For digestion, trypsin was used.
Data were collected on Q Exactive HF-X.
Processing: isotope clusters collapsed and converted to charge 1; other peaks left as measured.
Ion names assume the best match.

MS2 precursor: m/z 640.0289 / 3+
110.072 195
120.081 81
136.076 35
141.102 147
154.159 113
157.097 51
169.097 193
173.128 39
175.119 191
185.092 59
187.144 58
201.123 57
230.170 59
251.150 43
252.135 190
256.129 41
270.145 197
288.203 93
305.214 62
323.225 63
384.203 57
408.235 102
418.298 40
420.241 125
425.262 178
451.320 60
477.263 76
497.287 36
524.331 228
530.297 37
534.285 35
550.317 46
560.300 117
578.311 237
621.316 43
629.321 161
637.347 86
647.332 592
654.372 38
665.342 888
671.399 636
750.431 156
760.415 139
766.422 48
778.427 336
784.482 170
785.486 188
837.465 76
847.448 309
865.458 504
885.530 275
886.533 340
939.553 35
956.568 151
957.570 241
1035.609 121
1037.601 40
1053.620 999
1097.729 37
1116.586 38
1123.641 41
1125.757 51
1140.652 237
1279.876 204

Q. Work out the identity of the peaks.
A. 175.119: y1, 288.203: y2, 425.262: y3, 524.331: y4, 671.399: y5, 784.482: y6, 885.530: y7, 956.568: y8, 1053.620: y9, 1140.652: y10, 420.241: b1, 477.263: b2, 578.311: b3, 665.342: b4, 778.427: b5, 865.458: b6, 408.235: y3-NH3, 654.372: y5-NH3, 1035.609: y9-H2O, 560.300: b3-H2O, 647.332: b4-H2O, 760.415: b5-H2O, 847.448: b6-H2O, 1116.586: b9-H2O, 550.317: a3, 637.347: a4, 750.431: a5, 837.465: a6, 141.102: PA-CO internal, 157.097: SP-CO internal, 169.097: PA internal, 173.128: SL-CO internal, 185.092: SP internal, 201.123: SL internal, 251.150: HI internal, 252.135: PAT-H2O internal, 256.129: SPA internal, 270.145: PAT internal, 384.203: FVH internal, 497.287: LFVH internal, 530.297: PATLF internal, 110.072: imm H, 120.081: imm F, 305.214: tag ion

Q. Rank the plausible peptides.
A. (+304.21)-DGTSLSPATLFVHIR
Match confidence: 99%